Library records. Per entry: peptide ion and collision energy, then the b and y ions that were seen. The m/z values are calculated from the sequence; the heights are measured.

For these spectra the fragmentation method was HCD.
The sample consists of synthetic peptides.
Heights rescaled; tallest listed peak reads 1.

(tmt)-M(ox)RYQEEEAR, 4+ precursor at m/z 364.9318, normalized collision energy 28
<pre>
175.119 / 0.46 = y1+
246.156 / 0.86 = y2+
348.689 / 0.34 = b3++
375.199 / 1.00 = y3+
412.718 / 0.87 = b4++
477.239 / 0.81 = b5++
504.241 / 0.32 = y4+
541.761 / 0.24 = b6++
633.284 / 0.16 = y5+
</pre>

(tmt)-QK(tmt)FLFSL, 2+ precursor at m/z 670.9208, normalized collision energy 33
<pre>
132.102 / 0.02 = y1+
219.134 / 0.07 = y2+
366.202 / 0.03 = y3+
488.323 / 0.90 = b4++
561.857 / 1.00 = b5++
605.373 / 0.56 = b6++
715.487 / 0.03 = b2+
862.555 / 0.03 = b3+
975.639 / 0.04 = b4+
983.613 / 0.05 = y6+
1122.708 / 0.02 = b5+
</pre>

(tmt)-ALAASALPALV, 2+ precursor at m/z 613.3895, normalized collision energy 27
<pre>
231.170 / 0.16 = y2+
302.207 / 0.01 = y3+
399.260 / 0.56 = y4+
485.328 / 0.02 = b3+
512.344 / 0.02 = y5+
556.366 / 0.03 = b4+
643.398 / 0.04 = b5+
714.435 / 0.41 = b6+
827.519 / 1.00 = b7+
995.609 / 0.16 = b9+
</pre>

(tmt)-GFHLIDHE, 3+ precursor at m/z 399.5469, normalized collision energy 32
<pre>
148.060 / 0.17 = y1+
285.119 / 0.36 = y2+
286.163 / 0.50 = b3++
287.192 / 0.22 = b1+
342.705 / 0.18 = b4++
382.190 / 0.04 = y6++
399.247 / 0.03 = b5++
400.146 / 0.24 = y3+
434.260 / 1.00 = b2+
456.761 / 0.28 = b6++
513.230 / 0.19 = y4+
525.290 / 0.02 = b7++
571.319 / 0.59 = b3+
626.314 / 0.15 = y5+
684.403 / 0.09 = b4+
797.487 / 0.03 = b5+
912.514 / 0.10 = b6+
</pre>

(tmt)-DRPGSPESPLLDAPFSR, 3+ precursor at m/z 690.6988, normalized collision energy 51
<pre>
175.119 / 0.65 = y1+
251.153 / 0.10 = b2++
253.640 / 0.01 = y4++
262.151 / 0.18 = y2+
299.679 / 0.02 = b3++
328.190 / 0.08 = b4++
345.197 / 0.41 = b1+
371.706 / 0.11 = b5++
409.219 / 0.09 = y3+
420.232 / 0.07 = b6++
484.754 / 0.31 = b7++
501.298 / 0.15 = b2+
506.272 / 0.30 = y4+
508.282 / 0.01 = y9++
528.270 / 0.26 = b8++
576.796 / 0.13 = b9++
577.309 / 1.00 = y5+
598.351 / 0.02 = b3+
633.338 / 0.07 = b10++
655.372 / 0.04 = b4+
692.336 / 0.10 = y6+
708.362 / 0.05 = y13++
742.405 / 0.04 = b5+
747.393 / 0.04 = b12++
785.399 / 0.04 = y15++
805.420 / 0.05 = y7+
839.457 / 0.02 = b6+
918.504 / 0.03 = y8+
968.500 / 0.09 = b7+
1015.557 / 0.02 = y9+
1055.532 / 0.03 = b8+
1102.589 / 0.01 = y10+
</pre>

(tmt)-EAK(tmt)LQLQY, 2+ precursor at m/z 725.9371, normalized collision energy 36
<pre>
182.081 / 0.02 = y1+
310.140 / 0.02 = y2+
359.213 / 0.13 = b1+
430.250 / 0.06 = b2+
450.800 / 0.18 = b4++
514.829 / 1.00 = b5++
571.371 / 0.42 = b6++
635.400 / 0.43 = b7++
787.508 / 0.09 = b3+
900.592 / 0.07 = b4+
1021.624 / 0.03 = y6+
1028.651 / 0.12 = b5+
1092.661 / 0.07 = y7+
1141.734 / 0.04 = b6+
</pre>

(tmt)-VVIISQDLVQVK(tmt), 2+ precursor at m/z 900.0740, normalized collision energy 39
<pre>
329.239 / 0.84 = b1+
376.276 / 0.90 = y1+
428.307 / 0.95 = b2+
475.344 / 0.55 = y2+
541.391 / 1.00 = b3+
603.403 / 0.47 = y3+
654.475 / 0.32 = b4+
702.471 / 0.24 = y4+
741.507 / 0.21 = b5+
815.555 / 0.29 = y5+
930.582 / 0.13 = y6+
984.593 / 0.33 = b7+
1058.641 / 0.21 = y7+
1097.677 / 0.12 = b8+
1145.673 / 0.34 = y8+
1196.745 / 0.14 = b9+
1258.757 / 0.18 = y9+
1470.909 / 0.14 = y11+
</pre>

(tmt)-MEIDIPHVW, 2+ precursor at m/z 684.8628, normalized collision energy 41
<pre>
205.097 / 0.03 = y1+
361.211 / 0.03 = b1+
441.224 / 0.01 = y3+
490.253 / 0.09 = b2+
603.337 / 0.05 = b3+
718.364 / 1.00 = b4+
831.448 / 0.38 = b5+
928.501 / 0.01 = b6+
</pre>

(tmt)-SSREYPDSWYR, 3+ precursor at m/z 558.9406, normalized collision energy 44
<pre>
175.119 / 1.00 = y1+
280.671 / 0.24 = b3++
317.202 / 0.11 = b1+
338.182 / 0.12 = y2+
345.193 / 0.15 = b4++
404.234 / 0.12 = b2+
412.190 / 0.04 = y6++
426.724 / 0.10 = b5++
475.251 / 0.06 = b6++
524.262 / 0.09 = y3+
532.764 / 0.78 = b7++
560.335 / 0.02 = b3+
576.280 / 0.18 = b8++
611.294 / 0.70 = y4+
669.320 / 0.04 = b9++
679.810 / 0.01 = y10++
689.378 / 0.02 = b4+
726.321 / 0.20 = y5+
823.373 / 0.30 = y6+
986.437 / 0.06 = y7+
1064.521 / 0.06 = b7+
1115.479 / 0.03 = y8+
1151.553 / 0.02 = b8+
</pre>

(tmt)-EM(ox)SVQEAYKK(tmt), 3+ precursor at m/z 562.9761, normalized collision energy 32
<pre>
252.689 / 0.20 = y2++
334.221 / 0.28 = y3++
359.213 / 0.05 = b1+
369.739 / 0.36 = y4++
376.276 / 1.00 = y1+
434.260 / 0.10 = y5++
498.290 / 0.07 = y6++
504.371 / 0.71 = y2+
506.248 / 0.06 = b2+
547.824 / 0.04 = y7++
591.340 / 0.03 = y8++
593.280 / 0.19 = b3+
664.858 / 0.01 = y9++
667.434 / 0.40 = y3+
692.349 / 0.30 = b4+
738.471 / 0.17 = y4+
820.407 / 0.10 = b5+
867.514 / 0.12 = y5+
949.450 / 0.09 = b6+
995.572 / 0.02 = y6+
1020.487 / 0.09 = b7+
1183.550 / 0.03 = b8+
</pre>

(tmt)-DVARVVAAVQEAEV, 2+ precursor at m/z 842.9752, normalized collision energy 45
<pre>
118.086 / 0.13 = y1+
345.197 / 0.57 = b1+
444.266 / 0.26 = b2+
470.793 / 0.63 = b7++
506.311 / 1.00 = b8++
515.303 / 0.27 = b3+
555.845 / 0.52 = b9++
619.875 / 0.75 = b10++
671.404 / 0.18 = b4+
684.396 / 0.43 = b11++
770.472 / 0.07 = b5+
940.578 / 0.21 = b7+
1011.615 / 0.44 = b8+
1110.683 / 0.20 = b9+
1340.753 / 0.13 = y13+
</pre>

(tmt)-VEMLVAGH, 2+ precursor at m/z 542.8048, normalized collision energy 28
<pre>
156.077 / 0.98 = y1+
213.098 / 0.41 = y2+
284.135 / 0.26 = y3+
329.239 / 0.05 = b1+
383.204 / 0.06 = y4+
458.281 / 0.12 = b2+
589.322 / 0.17 = b3+
702.406 / 0.55 = b4+
756.371 / 0.02 = y7+
801.474 / 0.70 = b5+
872.511 / 0.57 = b6+
929.533 / 1.00 = b7+
</pre>

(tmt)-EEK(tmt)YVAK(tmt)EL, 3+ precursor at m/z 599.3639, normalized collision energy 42
<pre>
132.102 / 0.05 = y1+
359.213 / 0.61 = b1+
423.260 / 0.42 = b3++
488.255 / 0.54 = b2+
504.792 / 0.70 = b4++
554.326 / 0.69 = b5++
589.845 / 0.44 = b6++
618.402 / 0.46 = y3+
654.918 / 0.29 = y7++
689.440 / 1.00 = y4+
719.440 / 0.25 = y8++
788.508 / 0.44 = y5+
845.513 / 0.12 = b3+
951.571 / 0.40 = y6+
1008.577 / 0.14 = b4+
1107.645 / 0.11 = b5+
1178.682 / 0.12 = b6+
</pre>

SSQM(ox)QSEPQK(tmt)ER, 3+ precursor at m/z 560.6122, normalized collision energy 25
<pre>
175.071 / 0.13 = b2+
175.119 / 0.05 = y1+
303.130 / 0.06 = b3+
443.769 / 0.79 = y5++
450.165 / 0.12 = b4+
508.290 / 0.22 = y6++
551.806 / 0.69 = y7++
578.224 / 0.05 = b5+
615.836 / 0.65 = y8++
689.353 / 1.00 = y9++
753.383 / 0.37 = y10++
794.299 / 0.04 = b7+
796.899 / 0.03 = y11++
</pre>